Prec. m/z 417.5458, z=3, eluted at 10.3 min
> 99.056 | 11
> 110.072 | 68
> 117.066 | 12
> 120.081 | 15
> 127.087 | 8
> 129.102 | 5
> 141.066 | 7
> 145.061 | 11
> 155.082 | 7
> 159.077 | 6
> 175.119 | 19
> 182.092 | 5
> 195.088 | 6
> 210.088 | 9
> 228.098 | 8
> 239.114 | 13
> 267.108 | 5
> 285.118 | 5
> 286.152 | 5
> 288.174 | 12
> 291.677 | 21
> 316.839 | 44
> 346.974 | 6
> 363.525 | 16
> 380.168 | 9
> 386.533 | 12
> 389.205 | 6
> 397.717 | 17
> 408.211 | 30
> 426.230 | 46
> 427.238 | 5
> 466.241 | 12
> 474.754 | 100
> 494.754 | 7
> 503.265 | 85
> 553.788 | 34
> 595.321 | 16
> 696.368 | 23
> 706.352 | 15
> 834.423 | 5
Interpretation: GSTGPGPDRPGPR [confident, 99%]
Mods: none
Elemental formula: C51H83N19O18
Error: -0.6 ppm
Explained intensity: 56%
Bonds covered: 7 of 12
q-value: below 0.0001
Protein match: PLL-like beta propeller domain-containing protein (FRAAL2217, Q0RNM0)
Location: 158-170
Order not fixed by the main ion series: G1-S2, P7-D8, R9-P12
Peak identities:
117.066	a2
127.087	int. GP-CO
141.066	int. TG-H2O
145.061	b2
155.082	int. GP
159.077	int. TG
175.119	y1
228.098	b3-H2O
285.118	b4-H2O
291.677	y5++
389.205	y7-NH3++
397.717	y7++
426.230	y8++
466.241	y9-NH3++
474.754	y9++
494.754	y10-NH3++
503.265	y10++
553.788	y11++
834.423	y8-NH3

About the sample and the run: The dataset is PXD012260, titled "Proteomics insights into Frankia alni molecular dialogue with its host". The sample material stems from Frankia alni ACN14a. Sample conditions: strain: ACN14a. Digestion of the proteins employed trypsin. Spectra were acquired on Q Exactive.